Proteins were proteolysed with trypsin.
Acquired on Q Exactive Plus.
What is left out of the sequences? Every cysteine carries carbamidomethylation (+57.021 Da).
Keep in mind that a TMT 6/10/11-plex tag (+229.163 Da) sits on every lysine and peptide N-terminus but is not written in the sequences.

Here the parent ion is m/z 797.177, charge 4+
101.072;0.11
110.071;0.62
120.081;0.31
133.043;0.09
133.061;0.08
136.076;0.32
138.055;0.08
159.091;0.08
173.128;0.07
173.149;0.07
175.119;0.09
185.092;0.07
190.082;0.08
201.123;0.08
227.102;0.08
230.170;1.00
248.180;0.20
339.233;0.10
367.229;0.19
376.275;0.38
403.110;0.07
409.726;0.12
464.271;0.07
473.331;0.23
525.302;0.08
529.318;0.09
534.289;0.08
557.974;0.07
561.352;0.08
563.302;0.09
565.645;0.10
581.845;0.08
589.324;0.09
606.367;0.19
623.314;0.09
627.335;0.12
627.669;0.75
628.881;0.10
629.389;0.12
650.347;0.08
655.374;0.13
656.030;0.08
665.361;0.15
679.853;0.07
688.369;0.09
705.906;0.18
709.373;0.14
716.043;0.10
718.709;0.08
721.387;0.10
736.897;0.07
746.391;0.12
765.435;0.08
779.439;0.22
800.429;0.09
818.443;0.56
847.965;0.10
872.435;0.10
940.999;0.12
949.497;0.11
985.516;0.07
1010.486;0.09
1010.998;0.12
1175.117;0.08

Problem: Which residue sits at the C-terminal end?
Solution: The residue is lysine (K).

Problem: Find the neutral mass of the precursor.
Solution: Using (m/z − 1.00728) × 4, the mass is 3184.679 Da.

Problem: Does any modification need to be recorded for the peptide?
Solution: No modification to report.

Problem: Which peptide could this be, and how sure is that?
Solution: AFDEKLFTFHADICTLPDTEK (0.99)

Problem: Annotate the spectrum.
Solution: 230.170 = cleaved tag, 627.669 = b12 3+, 110.071 = immonium H, 818.443 = y5, 376.275 = y1, 120.081 = immonium F, 779.439 = b9 2+, 606.367 = y3, 705.906 = b8 2+, 665.361 = b13 3+, 655.374 = b7 2+, 746.391 = y11 2+, 940.999 = b12 2+, 409.726 = y5 2+, 721.387 = y4, 847.965 = b10 2+, 565.645 = b10 3+, 563.302 = b3, 800.429 = y5-H2O, 589.324 = b11 3+, 133.043 = immonium C(cam), 525.302 = b5 2+, 718.709 = b14 3+, 581.845 = b6 2+

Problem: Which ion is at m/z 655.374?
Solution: m/z: 655.374 | Ion: b7 2+ | Description: the first 7 residues (AFDEKLF), charge 2+

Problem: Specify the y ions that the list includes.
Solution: y1, y3, y4, y5 and y11.